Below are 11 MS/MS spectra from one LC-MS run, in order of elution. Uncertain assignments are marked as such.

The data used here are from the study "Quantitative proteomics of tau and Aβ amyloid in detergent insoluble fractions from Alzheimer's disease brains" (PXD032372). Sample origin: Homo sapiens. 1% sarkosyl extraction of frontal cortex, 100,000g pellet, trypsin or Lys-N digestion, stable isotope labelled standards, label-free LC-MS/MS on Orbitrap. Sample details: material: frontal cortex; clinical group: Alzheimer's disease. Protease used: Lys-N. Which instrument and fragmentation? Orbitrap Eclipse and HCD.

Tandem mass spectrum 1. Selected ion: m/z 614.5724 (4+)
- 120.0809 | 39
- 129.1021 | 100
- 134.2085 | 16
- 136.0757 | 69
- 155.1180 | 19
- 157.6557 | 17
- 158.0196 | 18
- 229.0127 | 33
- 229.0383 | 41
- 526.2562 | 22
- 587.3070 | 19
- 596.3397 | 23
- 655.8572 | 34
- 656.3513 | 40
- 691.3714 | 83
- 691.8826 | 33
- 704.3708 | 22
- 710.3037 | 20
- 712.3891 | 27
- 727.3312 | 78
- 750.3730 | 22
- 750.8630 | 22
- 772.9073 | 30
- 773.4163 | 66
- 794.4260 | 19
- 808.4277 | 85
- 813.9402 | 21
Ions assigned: [(526.2562, "y4"), (727.3312, "y6 +NS"), (129.1021, "b2²⁺ +KK"), (655.8572, "b11²⁺"), (691.3714, "b12²⁺ +A"), (772.9073, "b13²⁺ +Y"), (808.4277, "b14²⁺ +A"), (710.3037, "y6-NH3"), (136.0757, "imm(Y)")]
First choice: KKLNIARNEQDAYAINSYTRS
How sure: 90%
Runners-up: -
Precursor mass error: -0.4 ppm
Share of listed intensity explained: 51%
Source protein: Acetyl-CoA acetyltransferase, mitochondrial (ACAT1, P24752)

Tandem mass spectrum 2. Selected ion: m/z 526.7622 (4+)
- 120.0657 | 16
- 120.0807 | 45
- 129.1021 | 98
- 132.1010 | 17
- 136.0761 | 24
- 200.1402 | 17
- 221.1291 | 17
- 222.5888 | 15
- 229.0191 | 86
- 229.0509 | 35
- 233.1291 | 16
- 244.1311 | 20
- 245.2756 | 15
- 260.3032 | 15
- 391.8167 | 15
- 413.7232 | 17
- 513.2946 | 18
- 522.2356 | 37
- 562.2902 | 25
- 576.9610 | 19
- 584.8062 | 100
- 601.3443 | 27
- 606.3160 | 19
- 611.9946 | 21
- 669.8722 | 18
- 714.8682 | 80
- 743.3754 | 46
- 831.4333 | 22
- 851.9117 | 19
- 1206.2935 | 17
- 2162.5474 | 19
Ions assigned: [(584.8062, "y11²⁺"), (714.8682, "y13²⁺ +PY"), (743.3754, "y14²⁺ +G"), (244.1311, "b2 +KD"), (522.2356, "b4 +MF"), (120.0807, "imm(F)"), (136.0761, "imm(Y)")]
First choice: KDMFPGPYPRTPEERAAAA
How sure: 90%
Runners-up: -
Precursor mass error: -0.5 ppm
Share of listed intensity explained: 37%
Source protein: NADH dehydrogenase [ubiquinone] 1 beta subcomplex subunit 8, mitochondrial (NDUFB8, O95169)

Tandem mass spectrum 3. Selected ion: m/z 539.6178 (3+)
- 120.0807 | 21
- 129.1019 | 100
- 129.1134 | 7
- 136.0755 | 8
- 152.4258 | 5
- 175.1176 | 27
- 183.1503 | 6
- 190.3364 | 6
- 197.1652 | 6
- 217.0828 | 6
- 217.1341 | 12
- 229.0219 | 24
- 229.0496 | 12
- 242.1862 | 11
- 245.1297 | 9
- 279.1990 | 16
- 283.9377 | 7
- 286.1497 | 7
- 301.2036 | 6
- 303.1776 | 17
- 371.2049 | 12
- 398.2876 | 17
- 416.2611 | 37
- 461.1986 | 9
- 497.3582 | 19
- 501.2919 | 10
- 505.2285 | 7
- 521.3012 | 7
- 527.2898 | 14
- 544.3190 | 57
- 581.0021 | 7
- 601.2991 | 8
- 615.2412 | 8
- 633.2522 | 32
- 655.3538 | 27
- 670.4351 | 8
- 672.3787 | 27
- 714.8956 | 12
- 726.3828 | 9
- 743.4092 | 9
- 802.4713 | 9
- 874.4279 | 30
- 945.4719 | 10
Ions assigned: [(175.1176, "y1 +R"), (303.1776, "y2 +Q"), (416.2611, "y3 +L"), (544.3190, "y4 +Q"), (672.3787, "y5 +Q"), (743.4092, "y6 +A"), (242.1862, "b2 +KL"), (874.4279, "b8"), (945.4719, "b9 +A"), (601.2991, "b11²⁺ +QQ"), (286.1497, "y2-NH3"), (527.2898, "y4-NH3"), (655.3538, "y5-NH3"), (726.3828, "y6-NH3"), (371.2049, "b7-H2O²⁺"), (217.0828, "internal TD"), (217.1341, "internal PF-CO"), (245.1297, "internal PF"), (633.2522, "internal PFTDGD"), (120.0807, "imm(F)"), (129.1134, "imm(R)")]
First choice: KLPFTDGDAQQLQR
How sure: 99%
Runners-up: -
Precursor mass error: -0.2 ppm
Share of listed intensity explained: 56%
Source protein: Rap1 GTPase-activating protein 2 (RAP1GAP2, Q684P5)

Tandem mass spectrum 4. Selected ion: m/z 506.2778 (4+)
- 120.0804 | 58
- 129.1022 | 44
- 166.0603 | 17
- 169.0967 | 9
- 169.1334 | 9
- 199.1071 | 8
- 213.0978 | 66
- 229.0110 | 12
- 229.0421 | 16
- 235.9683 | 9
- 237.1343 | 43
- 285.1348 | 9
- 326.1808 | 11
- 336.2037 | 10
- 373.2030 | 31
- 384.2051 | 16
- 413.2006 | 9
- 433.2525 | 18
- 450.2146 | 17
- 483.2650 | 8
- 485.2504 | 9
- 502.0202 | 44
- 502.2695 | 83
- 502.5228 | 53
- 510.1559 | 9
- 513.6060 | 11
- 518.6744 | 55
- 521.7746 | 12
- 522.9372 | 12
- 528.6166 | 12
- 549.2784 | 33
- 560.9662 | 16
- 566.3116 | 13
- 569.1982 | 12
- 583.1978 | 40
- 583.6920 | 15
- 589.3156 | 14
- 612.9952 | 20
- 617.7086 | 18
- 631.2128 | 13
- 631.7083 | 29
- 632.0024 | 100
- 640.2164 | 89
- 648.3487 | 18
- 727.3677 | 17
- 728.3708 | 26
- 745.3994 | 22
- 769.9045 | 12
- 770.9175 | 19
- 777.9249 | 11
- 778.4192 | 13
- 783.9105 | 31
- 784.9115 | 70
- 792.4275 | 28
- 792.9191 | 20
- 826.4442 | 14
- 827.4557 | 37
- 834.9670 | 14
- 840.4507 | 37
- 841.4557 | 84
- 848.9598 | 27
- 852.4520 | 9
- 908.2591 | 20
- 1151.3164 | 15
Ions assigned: [(213.0978, "y2 +HG"), (326.1808, "y3 +L"), (521.7746, "y9²⁺"), (589.3156, "y15³⁺"), (612.9952, "y16³⁺ +A"), (632.0024, "y17³⁺ +G"), (792.4275, "b14²⁺"), (528.6166, "b14³⁺"), (848.9598, "b15²⁺ +L"), (566.3116, "b15³⁺"), (169.0967, "b2-NH3"), (120.0804, "b3-H2O²⁺"), (336.2037, "b4-H2O"), (727.3677, "b13-NH3²⁺"), (783.9105, "b14-NH3²⁺"), (840.4507, "b15-NH3²⁺"), (502.0202, "parent-NH3⁴⁺"), (502.2695, "parent-NH3⁴⁺+i"), (502.5228, "parent-NH3⁴⁺+2i")]
First choice: KGAPERILDRC[+57.0215]SSILLHG
How sure: 90%
Runners-up: -
Precursor mass error: -1.0 ppm
Share of listed intensity explained: 38%
Source protein: Sodium/potassium-transporting ATPase subunit alpha-1 (ATP1A1, P05023)

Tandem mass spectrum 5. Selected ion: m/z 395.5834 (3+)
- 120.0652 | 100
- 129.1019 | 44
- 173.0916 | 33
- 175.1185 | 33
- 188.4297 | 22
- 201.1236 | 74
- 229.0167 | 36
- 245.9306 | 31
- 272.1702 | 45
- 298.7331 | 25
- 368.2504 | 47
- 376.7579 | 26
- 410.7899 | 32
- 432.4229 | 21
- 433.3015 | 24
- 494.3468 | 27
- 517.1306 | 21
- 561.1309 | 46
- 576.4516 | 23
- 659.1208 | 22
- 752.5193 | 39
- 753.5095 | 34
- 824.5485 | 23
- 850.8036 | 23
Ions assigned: [(120.0652, "y1 +T"), (752.5193, "b6"), (376.7579, "b6²⁺"), (433.3015, "b7²⁺ +L"), (173.0916, "y2-H2O"), (494.3468, "b4-NH3"), (368.2504, "b6-NH3²⁺")]
First choice: KRLLLQLEAT
How sure: 90%
Runners-up: -
Precursor mass error: -0.4 ppm
Share of listed intensity explained: 35%
Source protein: Dynactin subunit 2 (DCTN2, Q13561)

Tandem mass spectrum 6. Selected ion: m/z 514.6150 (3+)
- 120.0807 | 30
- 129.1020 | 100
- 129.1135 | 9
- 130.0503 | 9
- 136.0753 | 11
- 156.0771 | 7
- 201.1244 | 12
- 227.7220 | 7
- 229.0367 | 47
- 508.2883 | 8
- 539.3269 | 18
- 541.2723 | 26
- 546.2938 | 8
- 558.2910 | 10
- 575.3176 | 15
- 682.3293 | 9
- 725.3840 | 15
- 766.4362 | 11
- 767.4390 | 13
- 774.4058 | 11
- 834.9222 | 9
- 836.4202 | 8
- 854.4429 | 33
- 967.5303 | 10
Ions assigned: [(541.2723, "y4"), (725.3840, "y6 +AL"), (854.4429, "y7 +E"), (967.5303, "y8 +I"), (575.3176, "b5"), (129.1020, "y1-H2O"), (836.4202, "y7-H2O"), (558.2910, "b5-NH3"), (120.0807, "imm(F)")]
First choice: KLDAFIEALHQEK
How sure: 90%
Runners-up: -
Precursor mass error: -1.1 ppm
Share of listed intensity explained: 57%
Source protein: Dynamin-like GTPase OPA1, mitochondrial (OPA1, O60313)

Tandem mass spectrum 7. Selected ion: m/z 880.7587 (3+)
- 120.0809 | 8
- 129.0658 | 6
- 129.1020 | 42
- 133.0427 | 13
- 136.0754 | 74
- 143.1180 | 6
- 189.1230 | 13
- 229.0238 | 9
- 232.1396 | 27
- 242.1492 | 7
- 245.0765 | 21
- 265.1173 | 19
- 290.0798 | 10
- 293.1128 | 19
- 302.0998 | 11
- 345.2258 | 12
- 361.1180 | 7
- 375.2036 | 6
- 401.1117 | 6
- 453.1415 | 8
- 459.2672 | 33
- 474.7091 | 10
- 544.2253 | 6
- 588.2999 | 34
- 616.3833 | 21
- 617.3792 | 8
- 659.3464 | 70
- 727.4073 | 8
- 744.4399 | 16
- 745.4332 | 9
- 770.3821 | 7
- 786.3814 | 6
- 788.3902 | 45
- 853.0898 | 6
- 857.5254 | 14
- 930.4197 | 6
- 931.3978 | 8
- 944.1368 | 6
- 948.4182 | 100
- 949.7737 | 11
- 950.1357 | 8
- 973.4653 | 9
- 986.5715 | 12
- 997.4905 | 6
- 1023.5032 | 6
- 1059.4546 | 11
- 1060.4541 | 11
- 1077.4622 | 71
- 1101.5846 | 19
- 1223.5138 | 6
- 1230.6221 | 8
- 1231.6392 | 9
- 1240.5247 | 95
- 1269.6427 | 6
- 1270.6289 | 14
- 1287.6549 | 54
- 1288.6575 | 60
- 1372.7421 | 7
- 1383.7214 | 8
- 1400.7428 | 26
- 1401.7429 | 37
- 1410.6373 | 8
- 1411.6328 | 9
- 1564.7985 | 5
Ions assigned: [(232.1396, "y2 +RG"), (345.2258, "y3 +I"), (459.2672, "y4 +N"), (659.3464, "y6 +AE"), (788.3902, "y7 +E"), (948.4182, "y8 +C[+57.0215]"), (474.7091, "y8²⁺"), (1077.4622, "y9 +E"), (1240.5247, "y10 +Y"), (1410.6373, "y12 +GI"), (616.3833, "b5"), (744.4399, "b6 +Q"), (857.5254, "b7 +L"), (986.5715, "b8 +E"), (1101.5846, "b9 +D"), (1230.6221, "b10 +E"), (1287.6549, "b11 +G"), (1400.7428, "b12 +I"), (770.3821, "y7-H2O"), (930.4197, "y8-H2O"), (931.3978, "y8-NH3"), (1059.4546, "y9-H2O"), (1223.5138, "y10-NH3"), (727.4073, "b6-NH3"), (1269.6427, "b11-H2O"), (1270.6289, "b11-NH3"), (1383.7214, "b12-NH3"), (1372.7421, "a12"), (242.1492, "internal IQ"), (245.0765, "internal ED"), (265.1173, "internal YE-CO"), (290.0798, "internal EC[+57.0215]"), (293.1128, "internal YE"), (302.0998, "internal DEG"), (361.1180, "internal C[+57.0215]EA"), (375.2036, "internal IFN"), (453.1415, "internal YEC[+57.0215]"), (120.0809, "imm(F)"), (133.0427, "imm(C(cam))"), (136.0754, "imm(Y)"), (1060.4541, "y9-H2O+i"), (1288.6575, "b11+i"), (1401.7429, "b12+i"), (1411.6328, "y12+i")]
First choice: KIFNIQLEDEGIYEC[+57.0215]EAENIRG
How sure: 99%
Runners-up: -
Precursor mass error: +0.2 ppm
Share of listed intensity explained: 83%
Source protein: Contactin-1 (CNTN1, Q12860)

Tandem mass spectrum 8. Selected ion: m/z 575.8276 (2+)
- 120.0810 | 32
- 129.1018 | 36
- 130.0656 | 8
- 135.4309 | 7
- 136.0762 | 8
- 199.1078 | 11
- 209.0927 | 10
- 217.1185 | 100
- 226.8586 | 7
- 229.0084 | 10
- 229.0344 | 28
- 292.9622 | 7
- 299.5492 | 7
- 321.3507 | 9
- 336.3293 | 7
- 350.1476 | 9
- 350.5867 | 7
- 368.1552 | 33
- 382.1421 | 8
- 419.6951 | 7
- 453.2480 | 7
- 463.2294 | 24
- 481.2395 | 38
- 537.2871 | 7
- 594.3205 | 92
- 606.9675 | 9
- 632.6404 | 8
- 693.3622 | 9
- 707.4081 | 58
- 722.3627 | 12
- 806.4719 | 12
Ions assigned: [(217.1185, "y2 +PT"), (368.1552, "b3 +[+42.0106]-SHT"), (481.2395, "b4 +I"), (594.3205, "b5 +L"), (707.4081, "b6 +L"), (806.4719, "b7 +V"), (199.1078, "y2-H2O"), (350.1476, "b3-H2O"), (463.2294, "b4-H2O"), (453.2480, "a4")]
First choice: [+42.0106]-SHTILLVQPT
How sure: 99%
Runners-up: -
Precursor mass error: +1.1 ppm
Share of listed intensity explained: 61%
Source protein: Enhancer of rudimentary homolog (ERH, P84090)

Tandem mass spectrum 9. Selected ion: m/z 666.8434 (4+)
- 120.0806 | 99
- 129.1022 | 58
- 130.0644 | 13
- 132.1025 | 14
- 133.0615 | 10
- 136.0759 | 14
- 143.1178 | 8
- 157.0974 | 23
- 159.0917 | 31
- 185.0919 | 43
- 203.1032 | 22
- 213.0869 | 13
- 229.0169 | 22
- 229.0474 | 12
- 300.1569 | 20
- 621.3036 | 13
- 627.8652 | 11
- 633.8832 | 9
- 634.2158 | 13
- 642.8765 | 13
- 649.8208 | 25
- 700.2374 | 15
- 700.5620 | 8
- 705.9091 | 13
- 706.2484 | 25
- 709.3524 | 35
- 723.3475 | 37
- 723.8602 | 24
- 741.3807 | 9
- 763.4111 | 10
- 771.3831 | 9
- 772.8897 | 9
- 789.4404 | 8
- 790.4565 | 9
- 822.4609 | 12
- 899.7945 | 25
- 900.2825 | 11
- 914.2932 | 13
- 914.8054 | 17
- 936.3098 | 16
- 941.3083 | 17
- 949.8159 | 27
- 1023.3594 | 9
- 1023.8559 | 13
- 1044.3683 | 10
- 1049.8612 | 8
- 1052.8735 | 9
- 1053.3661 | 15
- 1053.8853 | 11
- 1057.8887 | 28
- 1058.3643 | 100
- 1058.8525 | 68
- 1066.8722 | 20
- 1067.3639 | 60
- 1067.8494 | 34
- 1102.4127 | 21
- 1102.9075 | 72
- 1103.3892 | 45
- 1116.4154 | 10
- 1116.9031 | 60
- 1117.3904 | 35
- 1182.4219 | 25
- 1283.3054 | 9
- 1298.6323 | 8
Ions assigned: [(132.1025, "y1 +I"), (789.4404, "y6"), (621.3036, "b11²⁺"), (1298.6323, "b12 +G"), (649.8208, "b12²⁺"), (723.3475, "b13²⁺ +F"), (772.8897, "b14²⁺ +V"), (120.0806, "imm(F)"), (159.0917, "imm(W)")]
First choice: KIVDRIDNDGDGFVTTEELKTWI
How sure: 90%
Runners-up: -
Precursor mass error: +0.1 ppm
Share of listed intensity explained: 16%
Source protein: Reticulocalbin-1 (RCN1, Q15293)

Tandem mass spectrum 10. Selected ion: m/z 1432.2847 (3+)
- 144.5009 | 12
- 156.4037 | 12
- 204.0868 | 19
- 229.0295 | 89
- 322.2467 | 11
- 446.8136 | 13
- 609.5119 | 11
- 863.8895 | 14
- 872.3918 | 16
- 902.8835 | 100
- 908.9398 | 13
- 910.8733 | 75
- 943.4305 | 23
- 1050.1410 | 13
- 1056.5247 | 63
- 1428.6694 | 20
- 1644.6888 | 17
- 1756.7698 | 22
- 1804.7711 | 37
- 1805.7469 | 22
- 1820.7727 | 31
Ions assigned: [(1804.7711, "y16"), (902.8835, "y16²⁺"), (1056.5247, "b10"), (872.3918, "b17²⁺"), (943.4305, "b19²⁺ +AA"), (863.8895, "b17-NH3²⁺")]
First choice: KLGLGIDEDDPTADDTSAAVTEEM[+15.9949]PPLEGDDDTSRMEEVD
How sure: 55%
Runners-up: -

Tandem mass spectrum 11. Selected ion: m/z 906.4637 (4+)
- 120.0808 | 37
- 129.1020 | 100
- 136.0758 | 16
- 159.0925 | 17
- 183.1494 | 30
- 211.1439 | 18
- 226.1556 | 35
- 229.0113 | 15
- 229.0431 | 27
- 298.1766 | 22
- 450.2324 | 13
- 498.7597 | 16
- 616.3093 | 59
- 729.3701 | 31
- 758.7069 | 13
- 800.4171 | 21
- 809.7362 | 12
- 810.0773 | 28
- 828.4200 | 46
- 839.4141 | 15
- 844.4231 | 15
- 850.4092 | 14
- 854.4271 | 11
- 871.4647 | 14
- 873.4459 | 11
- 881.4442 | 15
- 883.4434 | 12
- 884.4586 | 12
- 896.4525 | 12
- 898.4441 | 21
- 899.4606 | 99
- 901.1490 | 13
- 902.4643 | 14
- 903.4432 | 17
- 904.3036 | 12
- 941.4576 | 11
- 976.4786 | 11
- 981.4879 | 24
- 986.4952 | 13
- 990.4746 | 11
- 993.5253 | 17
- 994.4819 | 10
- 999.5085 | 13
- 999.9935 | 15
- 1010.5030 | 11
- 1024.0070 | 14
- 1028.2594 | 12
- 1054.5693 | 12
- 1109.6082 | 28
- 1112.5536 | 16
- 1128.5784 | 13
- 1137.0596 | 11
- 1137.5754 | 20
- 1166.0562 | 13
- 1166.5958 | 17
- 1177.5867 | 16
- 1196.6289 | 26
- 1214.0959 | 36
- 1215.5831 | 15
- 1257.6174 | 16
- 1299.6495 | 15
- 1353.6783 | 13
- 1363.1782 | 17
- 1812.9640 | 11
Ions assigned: [(616.3093, "y5"), (844.4231, "y7 +DI"), (981.4879, "y16²⁺"), (1137.0596, "y19²⁺ +PLT"), (1214.0959, "y21²⁺ +PG"), (809.7362, "y21³⁺"), (1257.6174, "y22²⁺ +S"), (729.3701, "b6"), (828.4200, "b7 +V"), (899.4606, "b8 +A"), (450.2324, "b8²⁺"), (498.7597, "b9²⁺ +P"), (1109.6082, "b10 +I"), (1196.6289, "b11 +S"), (1353.6783, "y24-H2O²⁺"), (881.4442, "b8-H2O"), (871.4647, "b17-NH3²⁺"), (298.1766, "internal PIS"), (120.0808, "imm(F)"), (159.0925, "imm(W)"), (810.0773, "y21³⁺+i")]
First choice: KDEWGLVAPISPGPLTPMREKDVFDDIPKWEG
How sure: 90%
Runners-up: -
Precursor mass error: +2.2 ppm
Share of listed intensity explained: 44%
Source protein: Microtubule-associated protein 2 (MAP2, P11137)